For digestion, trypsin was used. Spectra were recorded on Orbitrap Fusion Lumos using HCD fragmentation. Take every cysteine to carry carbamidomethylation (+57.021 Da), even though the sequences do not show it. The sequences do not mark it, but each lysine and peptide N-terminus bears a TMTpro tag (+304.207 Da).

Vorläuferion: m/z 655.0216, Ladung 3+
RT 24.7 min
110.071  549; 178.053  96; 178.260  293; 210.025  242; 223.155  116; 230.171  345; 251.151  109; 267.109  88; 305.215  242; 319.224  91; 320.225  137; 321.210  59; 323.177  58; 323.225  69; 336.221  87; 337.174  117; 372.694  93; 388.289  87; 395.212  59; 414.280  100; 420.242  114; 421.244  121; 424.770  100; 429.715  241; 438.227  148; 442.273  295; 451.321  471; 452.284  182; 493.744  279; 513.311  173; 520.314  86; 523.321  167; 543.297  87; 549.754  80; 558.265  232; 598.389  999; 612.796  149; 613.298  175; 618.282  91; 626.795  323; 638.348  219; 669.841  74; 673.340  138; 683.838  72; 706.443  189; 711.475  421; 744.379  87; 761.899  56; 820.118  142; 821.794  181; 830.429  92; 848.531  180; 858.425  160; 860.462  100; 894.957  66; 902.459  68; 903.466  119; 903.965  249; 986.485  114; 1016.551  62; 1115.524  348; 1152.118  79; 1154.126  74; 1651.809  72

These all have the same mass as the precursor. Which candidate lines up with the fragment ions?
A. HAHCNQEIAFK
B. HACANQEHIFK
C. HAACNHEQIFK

Choice B, HACANQEHIFK.

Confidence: confident, 99%
Peaks accounted for: 598.39 y2, 110.07 imm(H), 451.32 y1, 711.48 y3, 1115.52 b7, 626.80 b8++, 442.27 b1, 493.74 b6++, 305.22 whole tag, 429.72 b5++, 558.27 b7++, 848.53 y4, 513.31 b2, 858.43 b5, 673.34 b3, 337.17 b3++, 223.16 HI-CO internal, 986.49 b6, 251.15 HI internal, 424.77 y4++, 414.28 a1, 372.69 b4++, 830.43 a5, 618.28 b8-NH3++, 267.11 EH internal, 744.38 b4, 549.75 b7-NH3++